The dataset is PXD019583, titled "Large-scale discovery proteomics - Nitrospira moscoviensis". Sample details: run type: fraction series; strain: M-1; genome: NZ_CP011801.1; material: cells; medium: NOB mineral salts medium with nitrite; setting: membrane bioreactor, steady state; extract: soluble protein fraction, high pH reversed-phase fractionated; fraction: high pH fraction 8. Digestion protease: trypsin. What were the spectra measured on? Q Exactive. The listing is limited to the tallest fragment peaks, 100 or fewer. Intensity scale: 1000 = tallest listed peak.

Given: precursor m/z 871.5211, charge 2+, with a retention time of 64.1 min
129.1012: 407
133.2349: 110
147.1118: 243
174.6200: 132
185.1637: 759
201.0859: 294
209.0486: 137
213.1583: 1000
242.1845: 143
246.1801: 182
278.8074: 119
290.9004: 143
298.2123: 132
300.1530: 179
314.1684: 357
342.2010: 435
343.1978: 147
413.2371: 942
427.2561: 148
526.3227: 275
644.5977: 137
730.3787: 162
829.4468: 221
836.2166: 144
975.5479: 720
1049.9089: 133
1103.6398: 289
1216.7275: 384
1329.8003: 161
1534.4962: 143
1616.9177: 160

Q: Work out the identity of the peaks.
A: y1-18 (129.10), y1 (147.11), a2 (185.16), EA internal (201.09), b2 (213.16), IK internal (242.18), y2 (246.18), AII internal (298.21), VEA internal (300.15), EAI internal (314.17), b3 (342.20), b4 (413.24), EAII internal (427.26), b5 (526.32), PFKLDE internal (730.38), y8 (975.55), y9 (1103.64), y10 (1216.73), y11 (1329.80)

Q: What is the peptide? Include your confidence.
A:
1. LVEAIIKPFKLDEVK	99%